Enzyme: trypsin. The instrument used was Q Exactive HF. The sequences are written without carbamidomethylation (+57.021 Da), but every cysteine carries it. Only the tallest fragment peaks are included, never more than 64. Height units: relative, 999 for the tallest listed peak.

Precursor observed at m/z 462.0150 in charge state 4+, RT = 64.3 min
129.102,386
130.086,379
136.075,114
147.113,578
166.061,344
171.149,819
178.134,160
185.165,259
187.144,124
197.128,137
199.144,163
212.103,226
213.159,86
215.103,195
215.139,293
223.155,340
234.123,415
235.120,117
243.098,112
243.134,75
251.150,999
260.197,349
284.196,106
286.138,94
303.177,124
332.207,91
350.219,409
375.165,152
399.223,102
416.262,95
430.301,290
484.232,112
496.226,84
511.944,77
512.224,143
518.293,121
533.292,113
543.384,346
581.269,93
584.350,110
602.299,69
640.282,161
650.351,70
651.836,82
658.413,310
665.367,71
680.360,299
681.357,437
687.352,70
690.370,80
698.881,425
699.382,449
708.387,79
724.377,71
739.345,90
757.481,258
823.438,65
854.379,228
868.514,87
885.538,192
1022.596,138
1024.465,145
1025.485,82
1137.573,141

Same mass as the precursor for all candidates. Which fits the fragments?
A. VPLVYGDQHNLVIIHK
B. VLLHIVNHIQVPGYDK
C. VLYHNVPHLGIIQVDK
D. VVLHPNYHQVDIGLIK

Final answer: D, VVLHPNYHQVDIGLIK. The number of matched b and y ions is 2 for A, 3 for B, 5 for C and 15 for D.

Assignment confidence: almost certain
Identified fragments: 251.150 (LH internal) | 171.149 (a2) | 147.113 (y1) | 699.382 (y12^2 isotope) | 698.881 (y12^2) | 350.219 (VLH internal) | 129.102 (y1-H2O) | 130.086 (y1-NH3) | 260.197 (y2) | 543.384 (y5) | 223.155 (LH-CO internal) | 658.413 (y6) | 430.301 (y4) | 185.165 (VL-CO internal) | 757.481 (y7) | 212.103 (PN internal) | 215.103 (VD internal) | 885.538 (y8) | 199.144 (b2) | 640.282 (PNYHQ internal) | 375.165 (PNY internal) | 512.224 (HPNY internal) | 1022.596 (y9) | 187.144 (y3^2) | 235.120 (HP internal) | 136.075 (Imm-Y) | 284.196 (IGL internal) | 399.223 (DIGL internal) | 286.138 (DIG internal) | 868.514 (y8-NH3) | 213.159 (VL internal) | 651.836 (b11^2) | 690.370 (y12-NH3^2) | 511.944 (y13^3) | 650.351 (y11^2) | 823.438 (b7)